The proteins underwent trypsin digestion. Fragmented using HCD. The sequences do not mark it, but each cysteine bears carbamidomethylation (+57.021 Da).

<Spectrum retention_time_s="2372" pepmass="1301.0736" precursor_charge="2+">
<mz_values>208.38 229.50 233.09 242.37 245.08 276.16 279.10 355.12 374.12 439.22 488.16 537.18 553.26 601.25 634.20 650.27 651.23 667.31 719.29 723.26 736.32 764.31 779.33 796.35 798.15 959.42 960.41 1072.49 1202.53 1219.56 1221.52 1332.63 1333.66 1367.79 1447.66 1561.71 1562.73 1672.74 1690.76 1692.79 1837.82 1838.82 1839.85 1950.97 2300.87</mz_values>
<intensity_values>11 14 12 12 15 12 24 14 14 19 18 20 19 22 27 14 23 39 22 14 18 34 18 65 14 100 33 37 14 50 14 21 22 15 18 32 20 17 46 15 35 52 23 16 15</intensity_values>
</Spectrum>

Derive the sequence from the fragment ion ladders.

The precursor ion at m/z 1301.0736 carries charge 2+, so its neutral mass is 2600.133 Da.

The y series is read from the C-terminus and starts from water plus a proton (19.018):
y2 276.16: +257.14 = a gap that may be E + K, or R + T (this step gives no order)
y3 439.22: +163.06 = Y
y4 553.26: +114.04 = N
y5 667.31: +114.05 = N
y6 796.35: +129.04 = E
y7 959.42: +163.07 = Y
y8 1072.49: +113.07 = L/I
y9 1219.56: +147.07 = F
y10 1332.63: +113.07 = L/I
y11 1447.66: +115.03 = D
y12 1561.71: +114.05 = N
y13 1690.76: +129.05 = E
y14 1837.82: +147.06 = F
Mass difference, last y ion to MH+: 763.32 = a stretch of undetermined residues

For the b series, read from the N-terminus and start from a proton (1.007):
b2 279.10: +278.09 = a gap that may be D + Y, or F + M, or M + M(+15.99) (this step gives no order)
b4 537.18: +258.08 = possibly E + E
b5 651.23: +114.05 = N
b6 764.31: +113.08 = L/I

Partial sequence: [278.09 Da][258.08 Da]NLFENDLFLYENNY[257.14 Da]. Mass does not tell L from I, so L stands for either.

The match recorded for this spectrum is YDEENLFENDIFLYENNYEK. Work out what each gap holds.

The gap of 278.09 is YD, calculated 278.090.
The gap of 258.08 is EE, calculated 258.085.
The gap of 257.14 is EK, calculated 257.138.
Whole peptide: calculated 2600.123 Da, measured 2600.133.

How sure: 0.99
Fragment assignments: 276.16 y2 | 439.22 y3 | 553.26 y4 | 667.31 y5 | 796.35 y6 | 959.42 y7 | 1072.49 y8 | 1219.56 y9 | 1332.63 y10 | 1447.66 y11 | 1561.71 y12 | 1690.76 y13 | 1837.82 y14 | 279.10 b2 | 537.18 b4 | 651.23 b5 | 764.31 b6 | 650.27 y5-NH3 | 779.33 y6-NH3 | 1202.53 y9-NH3 | 1672.74 y13-H2O | 634.20 b5-NH3 | 736.32 a6 | 245.08 int(DE) | 374.12 int(DEE) | 488.16 int(DEEN) | 1838.82 y14 M+1